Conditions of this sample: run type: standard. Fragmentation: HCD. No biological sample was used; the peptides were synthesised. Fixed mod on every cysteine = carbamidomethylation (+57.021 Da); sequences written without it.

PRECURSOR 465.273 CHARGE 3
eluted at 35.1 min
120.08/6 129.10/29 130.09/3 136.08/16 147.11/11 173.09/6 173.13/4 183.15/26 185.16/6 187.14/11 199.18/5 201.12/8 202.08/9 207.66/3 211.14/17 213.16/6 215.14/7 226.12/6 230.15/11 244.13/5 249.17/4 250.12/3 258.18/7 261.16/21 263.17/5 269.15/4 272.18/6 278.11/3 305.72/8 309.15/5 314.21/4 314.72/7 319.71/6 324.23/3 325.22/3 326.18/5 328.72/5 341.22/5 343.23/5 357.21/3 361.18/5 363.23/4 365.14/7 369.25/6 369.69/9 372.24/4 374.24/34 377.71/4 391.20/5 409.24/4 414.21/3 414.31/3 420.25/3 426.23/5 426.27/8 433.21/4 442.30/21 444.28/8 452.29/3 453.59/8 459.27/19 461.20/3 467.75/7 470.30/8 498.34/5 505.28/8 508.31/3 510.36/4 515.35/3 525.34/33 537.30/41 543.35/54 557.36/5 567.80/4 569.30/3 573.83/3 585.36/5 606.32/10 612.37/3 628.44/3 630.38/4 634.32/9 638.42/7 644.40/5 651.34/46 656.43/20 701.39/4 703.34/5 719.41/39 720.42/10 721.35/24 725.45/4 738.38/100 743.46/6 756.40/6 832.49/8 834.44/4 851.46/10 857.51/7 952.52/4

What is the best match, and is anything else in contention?
TKLVTLSNYLNK
Certainty: 0.99
Not ruled out: none found

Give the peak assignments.
129.10 (y1-18); 130.09 (y1-17); 136.08 (Imm-Y); 147.11 (y1); 173.13 (int VT-28); 185.16 (int LV-28); 187.14 (int TL-28); 201.12 (int VT); 202.08 (int SN); 213.16 (int LV); 215.14 (int TL); 230.15 (b2); 244.13 (y2-17); 250.12 (int NY-28); 261.16 (y2); 263.17 (b5-18^2); 269.15 (y4^2); 272.18 (b5^2); 278.11 (int NY); 314.21 (int LVT); 319.71 (b6-18^2); 325.22 (b3-18); 326.18 (y5^2); 328.72 (b6^2); 343.23 (b3); 357.21 (y3-17); 361.18 (y6-17^2); 363.23 (b7-18^2); 365.14 (int SNY); 369.69 (y6^2); 372.24 (b7^2); 374.24 (y3); 391.20 (int NYL); 414.31 (a4); 420.25 (b8-18^2); 426.23 (y7^2); 442.30 (b4); 459.27 (p-18^3); 467.75 (y8-18^2); 515.35 (a5); 525.34 (b5-18); 537.30 (y4); 543.35 (b5); 573.83 (y10-18^2); 628.44 (a6); 634.32 (y5-17); 638.42 (b6-18); 651.34 (y5); 656.43 (b6); 721.35 (y6-17); 725.45 (b7-18); 738.38 (y6); 743.46 (b7); 834.44 (y7-17); 851.46 (y7); 857.51 (b8); 952.52 (y8)